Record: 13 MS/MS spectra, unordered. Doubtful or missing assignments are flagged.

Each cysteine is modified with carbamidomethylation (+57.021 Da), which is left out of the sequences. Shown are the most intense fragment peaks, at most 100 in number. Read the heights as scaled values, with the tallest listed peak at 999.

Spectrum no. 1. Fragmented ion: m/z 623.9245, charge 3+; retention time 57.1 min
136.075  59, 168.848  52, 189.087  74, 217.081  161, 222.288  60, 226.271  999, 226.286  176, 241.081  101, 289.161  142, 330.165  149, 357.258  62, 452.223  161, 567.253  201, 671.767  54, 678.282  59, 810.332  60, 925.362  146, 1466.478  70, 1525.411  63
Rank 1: SELVEEEEDDQDYGGR (confidence 90%)
Calculated monoisotopic mass: 1868.7548 Da; Cleavages seen: 7 of 15; Protein: Uncharacterized protein (CHLRE_12g494100v5, A0A2K3D1T9); Order not fixed by the main ion series: S1-E2, V4-E8, D10-Q11, G14-R16
Assigned peaks: 136.075 -> imm(Y); 189.087 -> a2; 217.081 -> b2; 289.161 -> y3; 330.165 -> b3; 452.223 -> y4; 567.253 -> y5; 678.282 -> y6-NH3; 810.332 -> y7; 925.362 -> y8

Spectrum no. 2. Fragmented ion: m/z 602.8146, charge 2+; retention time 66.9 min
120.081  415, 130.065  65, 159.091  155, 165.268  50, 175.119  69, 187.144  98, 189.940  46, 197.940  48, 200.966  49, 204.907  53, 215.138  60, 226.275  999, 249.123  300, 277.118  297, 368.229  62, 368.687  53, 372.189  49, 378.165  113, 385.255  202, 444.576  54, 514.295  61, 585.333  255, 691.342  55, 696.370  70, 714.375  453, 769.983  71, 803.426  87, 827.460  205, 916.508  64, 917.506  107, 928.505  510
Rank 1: FETLEAEPLR (confidence 99%)
Calculated monoisotopic mass: 1203.6136 Da; Cleavages seen: 7 of 9; Protein: Elongation factor Tu, chloroplastic (CHLRE_17g737250v5, A8JCA8); Order not fixed by the main ion series: F1-E2, P8-L9
Assigned peaks: 120.081 -> imm(F); 175.119 -> y1; 187.144 -> int. TL-CO; 215.138 -> int. TL; 249.123 -> a2; 277.118 -> b2; 368.229 -> y3-NH3; 378.165 -> b3; 385.255 -> y3; 514.295 -> y4; 585.333 -> y5; 696.370 -> y6-H2O; 714.375 -> y6; 827.460 -> y7; 928.505 -> y8

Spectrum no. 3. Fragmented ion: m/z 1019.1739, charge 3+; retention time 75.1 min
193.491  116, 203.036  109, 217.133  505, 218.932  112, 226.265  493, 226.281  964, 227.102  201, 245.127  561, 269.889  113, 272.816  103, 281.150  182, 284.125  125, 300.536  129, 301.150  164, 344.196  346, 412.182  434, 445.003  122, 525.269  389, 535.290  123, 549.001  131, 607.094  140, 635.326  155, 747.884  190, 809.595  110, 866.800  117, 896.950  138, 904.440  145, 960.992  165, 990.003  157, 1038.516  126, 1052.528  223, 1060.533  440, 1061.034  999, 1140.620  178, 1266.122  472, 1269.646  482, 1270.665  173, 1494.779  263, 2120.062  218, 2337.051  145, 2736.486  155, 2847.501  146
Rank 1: KRVEQAAQSAAEPQPDTLGAAPEGQPFVY (confidence 90%)
Calculated monoisotopic mass: 3054.5047 Da; Cleavages seen: 9 of 28; Protein: Ribosomal protein S1 homologue (S1, Q70DX8); Order not fixed by the main ion series: K1-A10, P13-Q14, P15-T17, G19-A21, P22-Q25, P26-F27, V28-Y29
Assigned peaks: 281.150 -> y2; 284.125 -> int. PEG; 344.196 -> int. PFV; 412.182 -> int. PEGQ; 525.269 -> y4; 535.290 -> b10^2; 635.326 -> b12^2; 747.884 -> b14^2; 904.440 -> b17^2; 960.992 -> b18^2; 1052.528 -> b10-NH3; 1060.533 -> b21^2; 1061.034 -> b21^2 M+1; 1140.620 -> b11; 1266.122 -> b25^2; 1269.646 -> b12; 1494.779 -> b14; 2120.062 -> b21

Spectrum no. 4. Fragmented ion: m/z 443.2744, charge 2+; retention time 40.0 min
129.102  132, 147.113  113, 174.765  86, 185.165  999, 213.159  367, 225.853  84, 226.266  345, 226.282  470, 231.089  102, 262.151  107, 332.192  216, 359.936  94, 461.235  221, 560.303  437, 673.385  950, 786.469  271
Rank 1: VLLVEGQK (confidence 99%)
Calculated monoisotopic mass: 884.5331 Da; Cleavages seen: 6 of 7; Protein: ABC transporter domain-containing protein (CHLRE_08g372250v5, A0A2K3DH98); Order not fixed by the main ion series: G6-Q7
Assigned peaks: 129.102 -> y1-H2O; 147.113 -> y1; 185.165 -> a2; 213.159 -> b2; 332.192 -> y3; 461.235 -> y4; 560.303 -> y5; 673.385 -> y6; 786.469 -> y7

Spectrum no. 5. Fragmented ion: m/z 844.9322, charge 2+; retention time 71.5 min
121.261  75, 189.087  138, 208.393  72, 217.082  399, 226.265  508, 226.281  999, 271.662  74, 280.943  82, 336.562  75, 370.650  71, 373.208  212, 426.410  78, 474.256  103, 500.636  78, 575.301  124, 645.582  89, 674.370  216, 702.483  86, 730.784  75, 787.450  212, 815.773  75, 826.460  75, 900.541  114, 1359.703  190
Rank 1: SEIDDTQIIVTTPEK (confidence 99%)
Calculated monoisotopic mass: 1687.8516 Da; Cleavages seen: 8 of 14; Protein: Uncharacterized protein (CHLRE_17g744147v5, A0A2K3CS00); Order not fixed by the main ion series: S1-E2, D4-Q7, P13-K15
Assigned peaks: 189.087 -> a2; 217.082 -> b2; 373.208 -> y3; 474.256 -> y4; 575.301 -> y5; 674.370 -> y6; 787.450 -> y7; 900.541 -> y8; 1359.703 -> y12

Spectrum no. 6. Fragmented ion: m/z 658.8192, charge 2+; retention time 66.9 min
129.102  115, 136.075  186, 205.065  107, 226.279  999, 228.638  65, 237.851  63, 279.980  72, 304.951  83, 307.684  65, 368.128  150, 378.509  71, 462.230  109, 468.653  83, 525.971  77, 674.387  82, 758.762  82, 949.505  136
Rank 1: M(ox)GYFQLVNSNK (confidence 90%)
Calculated monoisotopic mass: 1315.6231 Da; Cleavages seen: 4 of 10; Protein: DNA-directed RNA polymerase subunit beta'' (rpoC2, Q7PCJ6); Order not fixed by the main ion series: M1-G2, F4-Q5, L6-V7, N8-K11
Assigned peaks: 129.102 -> y1-H2O; 136.075 -> imm(Y); 205.065 -> b2; 368.128 -> b3; 462.230 -> y4; 674.387 -> y6; 949.505 -> y8

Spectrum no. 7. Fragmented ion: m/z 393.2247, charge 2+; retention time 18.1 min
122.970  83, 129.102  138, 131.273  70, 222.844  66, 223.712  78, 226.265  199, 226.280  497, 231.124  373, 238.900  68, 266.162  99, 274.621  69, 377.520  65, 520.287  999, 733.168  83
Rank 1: KHMGGKK (confidence 60%)
Assigned peaks: 129.102 -> y1-H2O; 266.162 -> b2; 520.287 -> y5

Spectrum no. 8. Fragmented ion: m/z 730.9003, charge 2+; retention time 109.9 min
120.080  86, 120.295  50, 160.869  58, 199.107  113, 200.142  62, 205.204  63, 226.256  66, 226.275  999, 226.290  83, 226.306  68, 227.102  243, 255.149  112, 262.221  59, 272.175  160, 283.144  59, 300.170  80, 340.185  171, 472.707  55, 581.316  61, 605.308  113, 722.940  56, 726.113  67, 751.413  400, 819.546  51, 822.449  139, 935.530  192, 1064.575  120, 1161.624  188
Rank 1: WLPELAPAFFAAK (confidence 90%)
Calculated monoisotopic mass: 1459.7864 Da; Cleavages seen: 5 of 12; Order not fixed by the main ion series: W1-L2, P7-K13
Assigned peaks: 120.080 -> imm(F); 272.175 -> a2; 300.170 -> b2; 340.185 -> int. LPE; 581.316 -> y11^2; 605.308 -> int. PAFFAA; 751.413 -> y7; 822.449 -> y8; 935.530 -> y9; 1064.575 -> y10; 1161.624 -> y11

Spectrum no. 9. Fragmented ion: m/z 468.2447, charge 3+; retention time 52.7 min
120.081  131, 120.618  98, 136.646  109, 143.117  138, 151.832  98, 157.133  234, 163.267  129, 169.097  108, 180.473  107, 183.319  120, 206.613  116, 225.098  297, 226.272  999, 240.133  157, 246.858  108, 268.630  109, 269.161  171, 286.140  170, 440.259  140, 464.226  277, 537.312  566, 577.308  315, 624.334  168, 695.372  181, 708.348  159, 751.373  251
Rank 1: SHPAALMASAAFTK (confidence 90%)
Calculated monoisotopic mass: 1401.7075 Da; Cleavages seen: 5 of 13; Protein: 4-alpha-glucanotransferase (CHLRE_02g095126v5, A0A2K3E1T5); Order not fixed by the main ion series: S1-H2, P3-A5, S9-K14
Assigned peaks: 120.081 -> imm(F); 169.097 -> int. PA; 225.098 -> b2; 240.133 -> int. PAA; 464.226 -> b5; 577.308 -> b6; 624.334 -> y6; 695.372 -> y7; 708.348 -> b7

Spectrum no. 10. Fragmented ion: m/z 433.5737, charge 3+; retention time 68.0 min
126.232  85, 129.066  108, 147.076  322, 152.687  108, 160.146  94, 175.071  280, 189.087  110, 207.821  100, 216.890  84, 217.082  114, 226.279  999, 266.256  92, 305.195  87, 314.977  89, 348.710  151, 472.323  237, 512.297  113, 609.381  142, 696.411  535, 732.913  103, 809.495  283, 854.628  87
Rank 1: SSTDVLSHLAIR (confidence 99%)
Calculated monoisotopic mass: 1297.6990 Da; Cleavages seen: 6 of 11; Protein: Uncharacterized protein (CHLRE_07g332300v5, A0A2K3DJX6); Order not fixed by the main ion series: D4-V5, L9-R12
Assigned peaks: 147.076 -> a2; 175.071 -> b2; 189.087 -> int. ST; 217.082 -> int. TD; 305.195 -> y5^2; 348.710 -> y6^2; 472.323 -> y4; 512.297 -> y9^2; 609.381 -> y5; 696.411 -> y6; 809.495 -> y7

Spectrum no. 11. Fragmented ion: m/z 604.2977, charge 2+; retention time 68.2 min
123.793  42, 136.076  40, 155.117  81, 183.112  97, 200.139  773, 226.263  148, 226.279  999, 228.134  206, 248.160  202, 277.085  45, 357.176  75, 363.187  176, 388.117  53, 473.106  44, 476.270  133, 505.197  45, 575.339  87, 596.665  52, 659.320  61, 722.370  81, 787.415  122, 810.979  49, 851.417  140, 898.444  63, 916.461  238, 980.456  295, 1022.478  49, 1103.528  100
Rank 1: NLEEM(ox)VLDTK (confidence 99%)
Calculated monoisotopic mass: 1206.5802 Da; Cleavages seen: 7 of 9; Order not fixed by the main ion series: N1-L2, T9-K10
Assigned peaks: 200.139 -> a2; 228.134 -> b2; 248.160 -> y2; 277.085 -> int. EM(ox); 357.176 -> b3; 363.187 -> y3; 476.270 -> y4; 505.197 -> int. EEM(ox)V; 575.339 -> y5; 722.370 -> y6; 787.415 -> y7-CH4SO; 851.417 -> y7; 916.461 -> y8-CH4SO; 980.456 -> y8

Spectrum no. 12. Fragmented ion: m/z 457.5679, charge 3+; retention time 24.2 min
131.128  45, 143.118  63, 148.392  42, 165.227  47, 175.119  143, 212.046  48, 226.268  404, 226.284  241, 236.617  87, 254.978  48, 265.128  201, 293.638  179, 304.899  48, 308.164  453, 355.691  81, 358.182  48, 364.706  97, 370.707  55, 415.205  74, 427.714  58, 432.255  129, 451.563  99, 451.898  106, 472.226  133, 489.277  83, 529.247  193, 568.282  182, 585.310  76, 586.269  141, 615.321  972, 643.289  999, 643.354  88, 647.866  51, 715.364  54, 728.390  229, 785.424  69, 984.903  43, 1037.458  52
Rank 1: NEWGRLSPQQR (confidence 20%); or GGGSRGGGGGGGPQRR picked at isotope +1 (confidence 20%)
Different peptides fit this precursor.
Assigned peaks (best match): 175.119 -> y1; 308.164 -> y5^2; 364.706 -> y6^2; 451.563 -> precursor-H2O^3; 451.898 -> precursor-NH3^3; 615.321 -> y5; 643.289 -> b5

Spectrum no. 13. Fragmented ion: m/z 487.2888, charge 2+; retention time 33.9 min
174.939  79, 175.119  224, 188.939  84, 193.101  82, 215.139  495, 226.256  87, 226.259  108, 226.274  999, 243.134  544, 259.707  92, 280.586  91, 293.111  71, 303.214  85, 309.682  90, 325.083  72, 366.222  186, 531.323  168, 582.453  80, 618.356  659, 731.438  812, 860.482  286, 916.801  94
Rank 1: LELSEVKR (confidence 99%)
Calculated monoisotopic mass: 972.5604 Da; Cleavages seen: 6 of 7; Protein: EF-hand domain-containing protein (CHLRE_01g016300v5, A0A2K3E5V6); Order not fixed by the main ion series: E5-V6
Assigned peaks: 175.119 -> y1; 215.139 -> a2; 243.134 -> b2; 303.214 -> y2; 309.682 -> y5^2; 366.222 -> y6^2; 531.323 -> y4; 618.356 -> y5; 731.438 -> y6; 860.482 -> y7

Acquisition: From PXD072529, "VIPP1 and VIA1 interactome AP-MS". Species listed for the study: Synechocystis sp. PCC 6803 and Chlamydomonas reinhardtii. Digitonin lysis, anti-VIPP1 (Protein A Dynabeads) or anti-FLAG M2 immunoprecipitation, SDS-PAGE, in-gel reduction, alkylation and trypsin digestion; nano-LC C18 with Orbitrap Exploris 480 FAIMS DDA or Orbitrap Astral DIA. Experimental condition: extract: co-immunoprecipitation eluate, in-gel trypsin digest. Protein digestion was performed with trypsin. Dissociation method: HCD.